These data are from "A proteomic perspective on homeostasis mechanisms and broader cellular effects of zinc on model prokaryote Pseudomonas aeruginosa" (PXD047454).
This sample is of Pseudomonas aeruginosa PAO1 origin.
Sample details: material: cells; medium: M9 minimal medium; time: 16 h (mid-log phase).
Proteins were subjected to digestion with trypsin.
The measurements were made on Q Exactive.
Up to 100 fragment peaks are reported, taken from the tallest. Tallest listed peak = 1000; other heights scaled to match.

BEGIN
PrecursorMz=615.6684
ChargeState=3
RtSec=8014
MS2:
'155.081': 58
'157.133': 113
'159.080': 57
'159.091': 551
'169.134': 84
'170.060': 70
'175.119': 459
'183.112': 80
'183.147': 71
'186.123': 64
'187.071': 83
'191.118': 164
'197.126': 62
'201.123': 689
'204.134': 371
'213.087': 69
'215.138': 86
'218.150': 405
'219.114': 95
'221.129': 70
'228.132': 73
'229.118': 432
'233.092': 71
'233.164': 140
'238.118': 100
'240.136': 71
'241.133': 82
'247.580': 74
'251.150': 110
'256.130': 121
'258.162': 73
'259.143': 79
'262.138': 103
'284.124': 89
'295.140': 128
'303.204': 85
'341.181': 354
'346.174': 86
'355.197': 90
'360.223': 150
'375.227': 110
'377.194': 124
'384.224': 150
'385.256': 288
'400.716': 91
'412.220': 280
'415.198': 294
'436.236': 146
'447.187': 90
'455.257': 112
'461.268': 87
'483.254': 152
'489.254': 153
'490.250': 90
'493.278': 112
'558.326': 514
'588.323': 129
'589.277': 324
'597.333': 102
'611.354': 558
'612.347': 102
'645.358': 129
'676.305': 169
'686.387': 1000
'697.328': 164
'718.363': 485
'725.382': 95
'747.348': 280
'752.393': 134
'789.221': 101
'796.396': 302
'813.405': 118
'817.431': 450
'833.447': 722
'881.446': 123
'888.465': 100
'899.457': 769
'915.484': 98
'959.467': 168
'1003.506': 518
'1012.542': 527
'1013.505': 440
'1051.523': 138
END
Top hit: APDKPVGSFLFAGPTGVGK, probability 99%
Mods: none
Precursor mass error: +0.1 ppm
Matched intensity: 33%
Protein's organism: Pseudomonas aeruginosa
Stretches of unproven order: A1-D3, P5-S8, A12-G13, G18-K19
Fragment annotation: 186.123 (y2-H2O), 204.134 (y2), 256.130 (a3), 284.124 (b3), 303.204 (y3), 341.181 (internal PDK), 355.197 (internal PTGV), 360.223 (y4), 384.224 (a4), 412.220 (b4), 461.268 (y5), 558.326 (y6), 597.333 (y7-H2O), 686.387 (y8), 752.393 (b8), 833.447 (y9), 881.446 (b9-H2O), 899.457 (b9), 1012.542 (b10)